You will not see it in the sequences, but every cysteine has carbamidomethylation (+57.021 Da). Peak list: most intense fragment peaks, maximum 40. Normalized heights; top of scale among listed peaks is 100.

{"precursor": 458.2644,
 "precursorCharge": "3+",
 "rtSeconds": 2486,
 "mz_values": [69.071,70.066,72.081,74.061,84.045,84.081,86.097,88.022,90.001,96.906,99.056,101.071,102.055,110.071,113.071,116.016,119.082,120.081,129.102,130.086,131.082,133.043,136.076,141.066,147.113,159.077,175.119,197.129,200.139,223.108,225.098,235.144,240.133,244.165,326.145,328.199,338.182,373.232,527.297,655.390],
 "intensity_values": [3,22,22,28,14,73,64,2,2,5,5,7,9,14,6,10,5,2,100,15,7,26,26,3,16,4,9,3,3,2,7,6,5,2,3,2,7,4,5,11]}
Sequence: KQIEEAGGKVSVK - 0.60
Ions assigned: 72.081 V immonium | 74.061 y1++ | 84.045 E-H2O immonium | 84.081 K-NH3 immonium | 86.097 L/I immonium | 101.071 Q immonium | 102.055 E immonium | 120.081 b2-H2O++ | 129.102 y1-H2O | 130.086 y1-NH3 | 147.113 y1 | 240.133 b2-NH3 | 373.232 y8++

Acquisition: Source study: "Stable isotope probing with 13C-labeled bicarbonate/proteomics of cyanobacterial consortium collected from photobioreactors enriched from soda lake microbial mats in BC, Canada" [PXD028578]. Proteolysis was carried out with trypsin. Fragmentation was carried out by HCD, with Q Exactive as the instrument.